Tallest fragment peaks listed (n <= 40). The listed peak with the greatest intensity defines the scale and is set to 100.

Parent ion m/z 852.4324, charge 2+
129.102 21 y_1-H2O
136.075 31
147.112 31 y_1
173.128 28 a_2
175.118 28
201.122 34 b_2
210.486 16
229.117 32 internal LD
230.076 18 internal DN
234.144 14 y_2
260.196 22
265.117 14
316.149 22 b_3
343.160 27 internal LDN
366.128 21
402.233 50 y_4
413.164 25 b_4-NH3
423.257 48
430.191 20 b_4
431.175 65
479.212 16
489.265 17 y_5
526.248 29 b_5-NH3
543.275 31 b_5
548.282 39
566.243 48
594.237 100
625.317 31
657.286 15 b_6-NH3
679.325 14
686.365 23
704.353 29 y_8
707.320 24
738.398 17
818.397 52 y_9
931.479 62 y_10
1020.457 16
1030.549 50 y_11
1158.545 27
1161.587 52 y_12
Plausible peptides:
#1 SLDNLMVINGGTSPASK, probability 0.99
Modifications: none
Chemical formula: C71H122N20O26S
Monoisotopic mass: 1702.8560 Da
Matched intensity: 52%
Backbone bonds with an ion: 12 of 16
Protein: Phosphatidylinositol-binding clathrin assembly protein LAP-like (LOC116291322, A0A6P8HNZ9)
Residues: 523-539
Neutral mass: 1702.850 Da
Residues whose order the peaks leave open: S1-L2, G10-T12, P14-A15

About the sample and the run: The origin of the sample is Actinia fragacea. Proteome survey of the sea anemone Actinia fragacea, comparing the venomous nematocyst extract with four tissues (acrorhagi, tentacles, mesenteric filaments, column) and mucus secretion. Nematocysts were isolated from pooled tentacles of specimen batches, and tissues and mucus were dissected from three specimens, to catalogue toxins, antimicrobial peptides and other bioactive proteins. Sample details: extract: SDT buffer protein extract, trypsin digest. Enzyme used for proteolysis: trypsin. Fragmentation by HCD; spectra measured on Q Exactive HF.